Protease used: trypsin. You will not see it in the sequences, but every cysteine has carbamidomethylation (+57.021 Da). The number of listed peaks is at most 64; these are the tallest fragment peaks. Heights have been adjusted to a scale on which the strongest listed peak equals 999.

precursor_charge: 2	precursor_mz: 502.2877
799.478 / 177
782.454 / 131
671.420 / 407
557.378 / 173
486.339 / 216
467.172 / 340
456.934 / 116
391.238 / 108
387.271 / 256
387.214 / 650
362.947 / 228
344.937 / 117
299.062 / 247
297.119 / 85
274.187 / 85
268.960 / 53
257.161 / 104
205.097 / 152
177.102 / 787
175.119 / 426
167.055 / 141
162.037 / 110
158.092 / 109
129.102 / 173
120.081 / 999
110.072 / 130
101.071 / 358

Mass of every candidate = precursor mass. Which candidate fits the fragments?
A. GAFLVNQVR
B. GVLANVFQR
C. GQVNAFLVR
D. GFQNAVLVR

Choice D, GFQNAVLVR. Ion matches (b and y): 2 for A, 1 for B, 3 for C and 8 for D.

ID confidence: 99%
Peak annotations:
  101.071 imm. Q
  120.081 imm. F
  158.092 y(1)-NH3
  175.119 y(1)
  177.102 a(2)
  205.097 b(2)
  257.161 y(2)-NH3
  274.187 y(2)
  387.271 y(3)
  486.339 y(4)
  557.378 y(5)
  671.420 y(6)
  782.454 y(7)-NH3
  799.478 y(7)